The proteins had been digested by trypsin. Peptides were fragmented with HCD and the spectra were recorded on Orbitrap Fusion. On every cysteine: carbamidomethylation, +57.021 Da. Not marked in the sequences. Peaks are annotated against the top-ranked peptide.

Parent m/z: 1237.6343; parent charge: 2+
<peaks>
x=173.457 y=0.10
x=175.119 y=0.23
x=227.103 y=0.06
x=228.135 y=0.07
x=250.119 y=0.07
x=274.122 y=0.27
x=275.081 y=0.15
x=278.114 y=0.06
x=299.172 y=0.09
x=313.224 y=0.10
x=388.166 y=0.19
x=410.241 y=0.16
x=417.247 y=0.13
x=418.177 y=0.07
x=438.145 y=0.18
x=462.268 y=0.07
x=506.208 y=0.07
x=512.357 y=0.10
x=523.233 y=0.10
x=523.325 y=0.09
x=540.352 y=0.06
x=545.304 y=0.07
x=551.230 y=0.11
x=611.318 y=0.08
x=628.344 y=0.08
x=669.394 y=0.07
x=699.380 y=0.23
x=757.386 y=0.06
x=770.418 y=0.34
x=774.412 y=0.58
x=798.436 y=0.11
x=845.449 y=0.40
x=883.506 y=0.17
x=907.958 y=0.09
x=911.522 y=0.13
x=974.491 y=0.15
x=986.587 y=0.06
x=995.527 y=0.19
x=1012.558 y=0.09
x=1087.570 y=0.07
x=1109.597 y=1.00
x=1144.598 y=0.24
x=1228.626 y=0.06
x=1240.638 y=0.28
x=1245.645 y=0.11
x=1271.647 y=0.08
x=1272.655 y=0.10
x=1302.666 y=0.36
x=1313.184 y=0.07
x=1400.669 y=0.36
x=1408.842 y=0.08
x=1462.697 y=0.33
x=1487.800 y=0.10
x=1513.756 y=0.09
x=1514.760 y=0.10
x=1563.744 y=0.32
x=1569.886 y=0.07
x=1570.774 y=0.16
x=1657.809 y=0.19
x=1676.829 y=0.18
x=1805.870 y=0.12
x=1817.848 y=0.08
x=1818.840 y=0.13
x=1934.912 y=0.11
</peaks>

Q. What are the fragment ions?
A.
ion	m/z
y1+ +R	175.12
y4+ +SSL	462.27
y7+ +PSQ	774.41
y8+ +A	845.45
y9+ +E	974.49
y10+ +L	1087.57
y11+ +G	1144.60
y12+ +T	1245.65
y13+ +G	1302.67
y14+ +C	1462.70
y15+ +T	1563.74
y16+ +L	1676.83
y17+ +E	1805.87
y18+ +E	1934.91
b3+ +KLA	313.22
b5+ +NL	540.35
b6+ +E	669.39
b7+ +E	798.44
b8+ +L	911.52
y7-NH3+	757.39
b4-NH3+	410.24
b5-NH3+	523.33
a5+	512.36
precursor-H2O++	1228.63
NL internal	228.14
LAN internal	299.17

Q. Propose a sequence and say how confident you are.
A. KLANLEELTCGTGLEAPSQSSLR
Estimated probability: 99%
Competing matches: none found

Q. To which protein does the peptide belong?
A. Valine--tRNA ligase (valS, D5RDI2), residues 783 to 805.

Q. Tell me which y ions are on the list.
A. y1, y4, y7, y8, y9, y10, y11, y12, y13, y14, y15, y16, y17 and y18.